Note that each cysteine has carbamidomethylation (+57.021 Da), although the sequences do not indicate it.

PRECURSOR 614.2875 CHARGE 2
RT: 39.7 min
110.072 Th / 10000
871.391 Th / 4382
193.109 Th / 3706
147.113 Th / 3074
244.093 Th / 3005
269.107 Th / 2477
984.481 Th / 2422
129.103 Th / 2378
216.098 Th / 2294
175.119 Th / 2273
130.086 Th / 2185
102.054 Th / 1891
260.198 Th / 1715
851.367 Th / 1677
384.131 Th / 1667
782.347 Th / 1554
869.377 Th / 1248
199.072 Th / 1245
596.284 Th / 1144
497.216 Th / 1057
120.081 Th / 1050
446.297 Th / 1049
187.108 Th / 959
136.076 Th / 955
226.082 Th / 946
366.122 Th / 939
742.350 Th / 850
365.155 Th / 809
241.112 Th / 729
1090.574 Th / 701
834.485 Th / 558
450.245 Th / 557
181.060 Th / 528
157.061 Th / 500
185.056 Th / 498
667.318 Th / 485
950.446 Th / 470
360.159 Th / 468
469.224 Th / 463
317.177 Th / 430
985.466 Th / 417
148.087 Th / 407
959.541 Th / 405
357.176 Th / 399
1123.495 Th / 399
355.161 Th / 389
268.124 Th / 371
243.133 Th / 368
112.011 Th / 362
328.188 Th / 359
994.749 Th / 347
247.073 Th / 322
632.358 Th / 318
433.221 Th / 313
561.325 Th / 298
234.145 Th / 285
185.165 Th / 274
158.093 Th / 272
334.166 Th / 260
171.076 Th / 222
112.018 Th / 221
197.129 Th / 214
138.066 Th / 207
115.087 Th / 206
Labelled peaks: [(102.054, "immonium E"), (120.081, "immonium F"), (136.076, "immonium Y"), (158.093, "y(1)-NH3+"), (175.119, "y(1)+"), (216.098, "a(2)+"), (226.082, "b(2)-H2O+"), (244.093, "b(2)+"), (357.176, "b(3)+"), (433.221, "y(4)-NH3+"), (450.245, "y(4)+"), (596.284, "y(5)-NH3+"), (742.350, "y(6)+"), (871.391, "y(7)+"), (984.481, "y(8)+")]
Best candidate: NEIEEYGFAR
Confidence in the match: confident, 99%
Competing matches: -
Modifications: none
Calculated monoisotopic mass: 1226.5568 Da
Error: +3.0 ppm
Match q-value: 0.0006
Source protein: Treponemal membrane protein (TPE_0311, S5ZJS7)
Residues: 144-153
Residues the ladder does not order: N1-E2, E5-Y6, G7-A9

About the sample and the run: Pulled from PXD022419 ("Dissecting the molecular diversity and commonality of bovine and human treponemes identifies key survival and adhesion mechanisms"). Experimental condition: organism: Treponema pedis; material: cell pellet. Proteins were digested with trypsin. Data were collected on Q Exactive.